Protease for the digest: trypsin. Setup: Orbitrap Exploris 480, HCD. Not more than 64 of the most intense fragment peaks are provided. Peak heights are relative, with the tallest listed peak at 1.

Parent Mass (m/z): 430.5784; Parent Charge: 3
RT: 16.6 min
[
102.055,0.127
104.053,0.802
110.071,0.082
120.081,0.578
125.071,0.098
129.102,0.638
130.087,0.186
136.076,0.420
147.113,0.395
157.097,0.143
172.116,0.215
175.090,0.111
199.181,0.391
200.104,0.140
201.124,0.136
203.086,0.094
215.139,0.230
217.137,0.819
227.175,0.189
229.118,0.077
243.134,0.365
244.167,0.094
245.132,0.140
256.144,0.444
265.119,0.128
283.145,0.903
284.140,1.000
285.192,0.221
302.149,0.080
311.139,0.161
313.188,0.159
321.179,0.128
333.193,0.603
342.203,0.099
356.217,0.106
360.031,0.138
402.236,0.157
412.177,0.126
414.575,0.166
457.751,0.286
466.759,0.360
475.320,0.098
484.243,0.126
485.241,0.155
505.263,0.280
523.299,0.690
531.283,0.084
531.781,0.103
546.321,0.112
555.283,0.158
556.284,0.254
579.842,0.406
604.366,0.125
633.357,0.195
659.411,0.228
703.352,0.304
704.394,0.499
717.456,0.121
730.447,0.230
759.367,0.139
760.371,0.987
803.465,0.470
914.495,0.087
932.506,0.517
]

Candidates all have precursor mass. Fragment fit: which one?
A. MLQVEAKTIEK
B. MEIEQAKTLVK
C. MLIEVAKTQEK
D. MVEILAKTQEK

C, which is MLIEVAKTQEK.

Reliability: confident
Peak assignments: {"Imm-E": 102.055, "Imm-M": 104.053, "y1-H2O": 129.102, "y1-NH3": 130.087, "y1": 147.113, "a2": 217.137, "b2": 245.132, "int IEV": 342.203, "int LIE": 356.217, "y7^2": 402.236, "y8-H2O^2": 457.751, "y8^2": 466.759, "y4": 505.263, "y9^2": 523.299, "y10^2": 579.842, "y5": 633.357, "y6": 704.394, "y7": 803.465, "y8-H2O": 914.495, "y8": 932.506}